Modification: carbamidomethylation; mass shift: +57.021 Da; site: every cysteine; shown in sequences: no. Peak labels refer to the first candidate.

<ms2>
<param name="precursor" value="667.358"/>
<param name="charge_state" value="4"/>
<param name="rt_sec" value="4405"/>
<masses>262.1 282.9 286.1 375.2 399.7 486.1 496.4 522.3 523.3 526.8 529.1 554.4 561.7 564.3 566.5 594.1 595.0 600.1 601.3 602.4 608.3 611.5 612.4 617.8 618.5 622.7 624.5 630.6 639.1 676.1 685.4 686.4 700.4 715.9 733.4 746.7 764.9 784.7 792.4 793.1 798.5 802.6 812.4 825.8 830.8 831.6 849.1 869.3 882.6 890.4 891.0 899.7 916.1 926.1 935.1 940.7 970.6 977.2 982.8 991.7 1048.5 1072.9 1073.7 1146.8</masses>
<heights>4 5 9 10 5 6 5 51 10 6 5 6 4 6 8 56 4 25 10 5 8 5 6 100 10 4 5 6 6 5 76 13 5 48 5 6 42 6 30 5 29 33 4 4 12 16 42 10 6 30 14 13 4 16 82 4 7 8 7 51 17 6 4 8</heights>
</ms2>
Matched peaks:
y2: 262.1
y3: 375.2
y6²⁺: 399.7
b10²⁺: 496.4
y4: 522.3
y4 iso1: 523.3
b17³⁺: 566.5
b18³⁺: 600.1
y5: 685.4
y5 iso1: 686.4
b21³⁺: 715.9
b22³⁺: 764.9
b16²⁺: 792.4
y6: 798.5
b23³⁺: 802.6
b24³⁺: 831.6
b17²⁺: 849.1
b18-H2O²⁺: 890.4
b18²⁺: 899.7
b19-H2O²⁺: 926.1
b19²⁺: 935.1
y8: 970.6
b20²⁺: 991.7
b22²⁺: 1146.8
Putative peptide: TTHAPPGDTLVHAGDLLTALYFISR
Estimated confidence: 90%
Other candidates: nothing close
Molecular formula: C121H188N32O36 | Explained intensity: 62% | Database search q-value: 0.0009 | Measured neutral mass: 2665.403 Da

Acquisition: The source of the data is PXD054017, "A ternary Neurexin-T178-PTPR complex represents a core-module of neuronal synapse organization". The study's record names Mus musculus and Rattus norvegicus. Sample details: material: brain membrane fraction; treatment: affinity purification with anti-TAFA1; method: Orbitrap Elite, CID top10. Proteins were proteolysed with trypsin. The spectra were recorded with CID fragmentation. Low-resolution MS/MS; allow 0.5 m/z on fragment masses.